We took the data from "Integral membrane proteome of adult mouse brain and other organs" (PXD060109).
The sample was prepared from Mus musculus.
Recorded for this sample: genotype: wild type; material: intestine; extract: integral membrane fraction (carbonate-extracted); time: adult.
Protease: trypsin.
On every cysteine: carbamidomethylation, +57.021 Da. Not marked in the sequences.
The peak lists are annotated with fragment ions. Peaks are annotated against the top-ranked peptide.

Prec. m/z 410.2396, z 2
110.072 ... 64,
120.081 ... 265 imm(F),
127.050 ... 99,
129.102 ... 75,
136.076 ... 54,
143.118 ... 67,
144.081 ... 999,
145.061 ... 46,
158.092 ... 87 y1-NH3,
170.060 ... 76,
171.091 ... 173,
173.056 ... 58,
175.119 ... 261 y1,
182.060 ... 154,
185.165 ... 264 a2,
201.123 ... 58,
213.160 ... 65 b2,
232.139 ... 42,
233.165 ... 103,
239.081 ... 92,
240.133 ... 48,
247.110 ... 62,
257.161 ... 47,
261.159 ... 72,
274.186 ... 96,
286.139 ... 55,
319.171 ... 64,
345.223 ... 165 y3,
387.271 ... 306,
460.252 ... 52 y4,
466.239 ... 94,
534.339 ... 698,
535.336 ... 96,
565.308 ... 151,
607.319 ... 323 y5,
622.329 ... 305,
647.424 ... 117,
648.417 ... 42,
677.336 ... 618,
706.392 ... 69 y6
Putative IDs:
1) LVFDGLR | fairly confident
Elemental formula: C38H62N10O10 | Mass error: -0.5 ppm | Neutral mass: 818.465 Da | Order taken from the database: G5-L6
Probably mixed in: GDIFLVR, charge 2, m/z 410.24; its peaks: b2 (173.056), y2 (274.186), b3 (286.139), y3 (387.271), y4 (534.339), y5 (647.424)